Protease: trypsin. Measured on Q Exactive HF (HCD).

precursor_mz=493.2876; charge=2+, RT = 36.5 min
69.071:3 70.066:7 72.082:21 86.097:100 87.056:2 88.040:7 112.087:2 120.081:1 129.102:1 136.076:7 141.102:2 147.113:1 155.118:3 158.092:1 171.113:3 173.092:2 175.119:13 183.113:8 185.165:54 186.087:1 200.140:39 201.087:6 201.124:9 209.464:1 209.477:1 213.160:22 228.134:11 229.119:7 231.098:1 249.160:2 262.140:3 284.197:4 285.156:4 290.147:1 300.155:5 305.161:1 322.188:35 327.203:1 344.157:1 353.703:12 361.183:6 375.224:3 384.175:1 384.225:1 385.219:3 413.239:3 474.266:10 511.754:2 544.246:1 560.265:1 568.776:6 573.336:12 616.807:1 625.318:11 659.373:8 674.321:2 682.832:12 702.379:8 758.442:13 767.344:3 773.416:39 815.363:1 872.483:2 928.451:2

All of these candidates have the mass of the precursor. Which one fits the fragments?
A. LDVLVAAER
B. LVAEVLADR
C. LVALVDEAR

LVAEVLADR, labeled B. Matches among the b and y ions: 3 for A, 11 for B and 6 for C.

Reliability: 99%
Explained peaks: imm. L/I = 86.10, a2 = 185.17, y7 = 773.42, b2 = 213.16, imm. V = 72.08, y1 = 175.12, y5 = 573.34, y4 = 474.27, internal EV-CO = 201.12, y6 = 702.38, internal EV = 229.12, imm. D = 88.04, y3 = 361.18, internal AE = 201.09, internal VAE = 300.16, b3 = 284.20, b4 = 413.24, internal VA = 171.11, internal AE-CO = 173.09, y8 = 872.48, imm. R-NH3 = 112.09, y1-NH3 = 158.09, y2 = 290.15, y3-NH3 = 344.16